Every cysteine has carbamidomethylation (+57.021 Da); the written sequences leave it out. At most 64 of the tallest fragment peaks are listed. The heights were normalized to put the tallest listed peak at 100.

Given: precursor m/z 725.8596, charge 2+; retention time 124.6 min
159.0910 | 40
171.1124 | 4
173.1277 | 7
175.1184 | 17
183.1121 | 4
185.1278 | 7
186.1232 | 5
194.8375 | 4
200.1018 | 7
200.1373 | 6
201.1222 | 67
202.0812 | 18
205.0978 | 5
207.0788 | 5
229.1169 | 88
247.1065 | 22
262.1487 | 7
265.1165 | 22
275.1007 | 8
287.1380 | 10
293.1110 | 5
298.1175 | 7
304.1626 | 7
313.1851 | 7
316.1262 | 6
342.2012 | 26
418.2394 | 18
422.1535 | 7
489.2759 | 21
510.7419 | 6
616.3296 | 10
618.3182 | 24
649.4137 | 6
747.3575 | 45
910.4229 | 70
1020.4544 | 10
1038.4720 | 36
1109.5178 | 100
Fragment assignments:
175.1184 y1
262.1487 y2
418.2394 y4
489.2759 y5
618.3182 y6
747.3575 y7
910.4229 y8
1038.4720 y9
1109.5178 y10
229.1169 b2
342.2012 b3
510.7419 y9-H2O^2
201.1222 a2
185.1278 int(IA)
200.1018 int(AQ)
265.1165 int(YE-CO)
275.1007 int(YE-H2O)
293.1110 int(YE)
313.1851 int(IAQ)
422.1535 int(YEE)
Peptide candidates: {"DLIAQYEEAGVSR": 0.99}
Formula: C62H99N17O23; Monoisotopic mass: 1449.7100 Da; Error: -3.7 ppm; Backbone bonds with an ion: 10 of 12; Neutral mass: 1449.705 Da

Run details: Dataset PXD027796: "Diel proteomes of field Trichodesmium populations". Sample details: organism: Trichodesmium; material: colonies of mixed morphology; setting: open ocean surface, subtropical Atlantic; extract: SDS protein extract, tryptic digest. Protease for the digest: trypsin. The instrument was Q Exactive HF.